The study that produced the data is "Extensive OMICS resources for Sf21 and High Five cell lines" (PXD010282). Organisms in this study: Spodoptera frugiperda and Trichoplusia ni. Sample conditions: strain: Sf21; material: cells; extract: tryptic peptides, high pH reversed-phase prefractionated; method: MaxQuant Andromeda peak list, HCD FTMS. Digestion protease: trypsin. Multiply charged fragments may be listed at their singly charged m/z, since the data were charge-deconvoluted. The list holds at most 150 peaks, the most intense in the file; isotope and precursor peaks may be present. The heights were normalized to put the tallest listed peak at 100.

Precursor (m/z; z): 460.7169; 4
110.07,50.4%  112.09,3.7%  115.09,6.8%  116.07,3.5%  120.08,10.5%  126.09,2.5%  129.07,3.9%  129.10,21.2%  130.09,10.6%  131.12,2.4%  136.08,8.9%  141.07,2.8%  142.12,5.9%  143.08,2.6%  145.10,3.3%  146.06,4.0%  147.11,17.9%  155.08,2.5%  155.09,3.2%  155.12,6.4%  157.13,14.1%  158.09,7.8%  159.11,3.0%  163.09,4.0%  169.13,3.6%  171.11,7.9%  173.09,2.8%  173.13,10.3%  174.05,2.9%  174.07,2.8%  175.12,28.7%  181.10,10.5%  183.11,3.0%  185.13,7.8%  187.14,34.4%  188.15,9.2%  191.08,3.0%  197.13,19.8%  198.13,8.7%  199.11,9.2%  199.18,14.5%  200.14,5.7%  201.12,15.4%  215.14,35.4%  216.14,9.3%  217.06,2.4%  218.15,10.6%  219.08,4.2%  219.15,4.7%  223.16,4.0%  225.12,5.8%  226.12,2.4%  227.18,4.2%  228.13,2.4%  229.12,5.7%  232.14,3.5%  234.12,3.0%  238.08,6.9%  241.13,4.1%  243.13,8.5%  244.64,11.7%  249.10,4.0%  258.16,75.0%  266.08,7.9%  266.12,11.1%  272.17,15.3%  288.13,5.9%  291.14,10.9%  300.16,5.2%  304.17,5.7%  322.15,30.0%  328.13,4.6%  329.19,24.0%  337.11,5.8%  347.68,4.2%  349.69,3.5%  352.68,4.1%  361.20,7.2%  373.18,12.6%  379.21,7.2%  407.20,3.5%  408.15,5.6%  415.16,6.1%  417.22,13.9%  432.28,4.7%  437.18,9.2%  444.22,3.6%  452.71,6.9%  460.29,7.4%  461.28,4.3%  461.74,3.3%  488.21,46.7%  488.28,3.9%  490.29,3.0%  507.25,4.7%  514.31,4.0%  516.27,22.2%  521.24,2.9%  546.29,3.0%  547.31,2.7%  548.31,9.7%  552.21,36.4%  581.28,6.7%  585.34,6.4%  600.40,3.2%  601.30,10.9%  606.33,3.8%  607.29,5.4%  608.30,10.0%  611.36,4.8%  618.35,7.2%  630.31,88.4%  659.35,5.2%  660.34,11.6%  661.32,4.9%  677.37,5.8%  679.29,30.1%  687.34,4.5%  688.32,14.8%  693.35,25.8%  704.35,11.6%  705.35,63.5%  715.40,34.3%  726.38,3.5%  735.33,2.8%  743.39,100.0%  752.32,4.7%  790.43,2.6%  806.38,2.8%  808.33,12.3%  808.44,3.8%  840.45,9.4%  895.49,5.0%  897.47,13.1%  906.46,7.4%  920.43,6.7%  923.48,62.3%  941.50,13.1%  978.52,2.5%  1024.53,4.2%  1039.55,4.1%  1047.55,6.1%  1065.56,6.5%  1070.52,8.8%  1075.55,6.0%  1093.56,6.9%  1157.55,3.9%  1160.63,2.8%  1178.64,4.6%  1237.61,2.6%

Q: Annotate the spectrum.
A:
| m/z | ion |
|---|---|
| 175.12 | y1+ +R |
| 322.15 | y2+ +M[Oxidation] |
| 437.18 | y3+ +D |
| 552.21 | y4+ +D |
| 752.32 | y6+ +SL |
| 266.12 | b2+ +HQ |
| 379.21 | b3+ +L |
| 516.27 | b4+ +H |
| 630.31 | b5+ +N |
| 743.39 | b6+ +L |
| 840.45 | b7+ +P |
| 941.50 | b8+ +T |
| 158.09 | y1-NH3+ |
| 258.16 | y2-CH4SO+ |
| 488.21 | y4-CH4SO+ |
| 688.32 | y6-CH4SO+ |
| 249.10 | b2-NH3+ |
| 361.20 | b3-H2O+ |
| 923.48 | b8-H2O+ |
| 1024.53 | b9-CH4SO+ |
| 1070.52 | b9-H2O+ |
| 1157.55 | b10-H2O+ |
| 715.40 | a6+ |
| 110.07 | imm. H |
| 112.09 | imm. R-NH3 |

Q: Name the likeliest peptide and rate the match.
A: HQLHNLPTM[Oxidation]SLDDM[Oxidation]R
Reliability: near certain, 99%
Other contenders: none

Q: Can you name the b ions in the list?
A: b2, b3, b4, b5, b6, b7 and b8.

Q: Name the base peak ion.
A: That's b6+ at m/z 743.39, in other words the first 6 residues (HQLHNL), charge 1+.